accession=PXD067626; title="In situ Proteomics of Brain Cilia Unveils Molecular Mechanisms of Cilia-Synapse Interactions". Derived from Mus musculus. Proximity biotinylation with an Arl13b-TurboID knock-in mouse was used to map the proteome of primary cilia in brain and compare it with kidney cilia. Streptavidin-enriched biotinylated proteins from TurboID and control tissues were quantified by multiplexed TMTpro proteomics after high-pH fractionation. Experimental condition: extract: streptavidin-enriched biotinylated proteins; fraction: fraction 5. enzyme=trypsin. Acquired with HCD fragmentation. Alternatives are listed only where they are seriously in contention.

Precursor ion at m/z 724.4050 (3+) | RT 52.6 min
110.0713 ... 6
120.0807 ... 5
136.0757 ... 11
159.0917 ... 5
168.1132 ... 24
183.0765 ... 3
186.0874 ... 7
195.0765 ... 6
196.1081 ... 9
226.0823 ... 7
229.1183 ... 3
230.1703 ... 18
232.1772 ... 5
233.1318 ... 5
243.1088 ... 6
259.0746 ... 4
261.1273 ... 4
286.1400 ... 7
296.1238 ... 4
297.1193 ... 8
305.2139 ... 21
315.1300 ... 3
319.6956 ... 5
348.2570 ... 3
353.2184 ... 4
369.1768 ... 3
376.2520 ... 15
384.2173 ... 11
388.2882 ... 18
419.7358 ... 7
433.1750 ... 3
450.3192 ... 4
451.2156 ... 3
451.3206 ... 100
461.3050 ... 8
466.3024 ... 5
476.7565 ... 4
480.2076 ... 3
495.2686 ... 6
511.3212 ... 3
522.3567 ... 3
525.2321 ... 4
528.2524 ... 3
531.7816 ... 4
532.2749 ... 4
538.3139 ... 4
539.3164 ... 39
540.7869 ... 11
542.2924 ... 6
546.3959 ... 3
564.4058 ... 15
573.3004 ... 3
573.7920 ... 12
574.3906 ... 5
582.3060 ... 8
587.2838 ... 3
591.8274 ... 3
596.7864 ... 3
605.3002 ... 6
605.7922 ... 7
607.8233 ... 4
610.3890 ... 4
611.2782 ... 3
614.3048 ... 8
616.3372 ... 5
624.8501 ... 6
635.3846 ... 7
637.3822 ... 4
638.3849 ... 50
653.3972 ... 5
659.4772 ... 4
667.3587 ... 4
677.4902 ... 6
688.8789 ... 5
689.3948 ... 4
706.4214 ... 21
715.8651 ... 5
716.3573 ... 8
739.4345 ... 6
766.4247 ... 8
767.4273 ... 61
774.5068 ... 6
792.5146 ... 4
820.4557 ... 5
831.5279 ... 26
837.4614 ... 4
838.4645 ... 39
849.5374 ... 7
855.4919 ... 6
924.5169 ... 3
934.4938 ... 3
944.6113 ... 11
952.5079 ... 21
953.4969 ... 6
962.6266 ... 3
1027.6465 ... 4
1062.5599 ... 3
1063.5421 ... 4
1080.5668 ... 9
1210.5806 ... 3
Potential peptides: unidentified
Precursor neutral mass: 2170.193 Da